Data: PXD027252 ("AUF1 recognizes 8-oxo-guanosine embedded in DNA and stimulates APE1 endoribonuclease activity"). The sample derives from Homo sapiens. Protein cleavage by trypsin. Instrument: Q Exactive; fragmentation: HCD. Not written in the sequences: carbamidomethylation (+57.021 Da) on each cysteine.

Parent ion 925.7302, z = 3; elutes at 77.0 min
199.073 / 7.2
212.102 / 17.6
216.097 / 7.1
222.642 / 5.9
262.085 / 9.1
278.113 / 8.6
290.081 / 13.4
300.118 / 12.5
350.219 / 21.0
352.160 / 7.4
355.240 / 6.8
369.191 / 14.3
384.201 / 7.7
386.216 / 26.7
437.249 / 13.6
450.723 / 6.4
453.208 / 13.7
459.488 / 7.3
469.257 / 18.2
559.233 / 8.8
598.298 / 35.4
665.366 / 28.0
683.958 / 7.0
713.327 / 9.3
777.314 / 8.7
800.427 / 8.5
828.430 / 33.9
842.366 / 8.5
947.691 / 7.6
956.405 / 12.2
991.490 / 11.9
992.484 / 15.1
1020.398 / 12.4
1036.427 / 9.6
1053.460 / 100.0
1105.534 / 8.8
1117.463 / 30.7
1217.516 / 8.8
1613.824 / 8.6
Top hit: IVHSLDYYNTCEYPNEDEM[Oxidation]PNR (highly likely)
Error: +3.6 ppm
Intensity explained: 68%
Backbone bonds with an ion: 10 of 21
Protein: Serrate RNA effector molecule homolog (SRRT, Q9BXP5)
Protein positions: 618-639
Species: Homo sapiens
Order not fixed by the main ion series: I1-H3, L5-D6, T10-Y13, N15-E16, D17-M19, P20-R22
Assignments: b3 = 350.219; y3-NH3 = 369.191; y3 = 386.216; b4 = 437.249; int(HSLD) = 453.208; y9 2+ = 559.233; y5-CH4SO = 598.298; b6 = 665.366; y6-CH4SO = 713.327; y6 = 777.314; a7 = 800.427; b7 = 828.430; y7-CH4SO = 842.366; y8-CH4SO = 956.405; b8 = 991.490; y8 = 1020.398; y9-CH4SO = 1053.460; b9 = 1105.534; y9 = 1117.463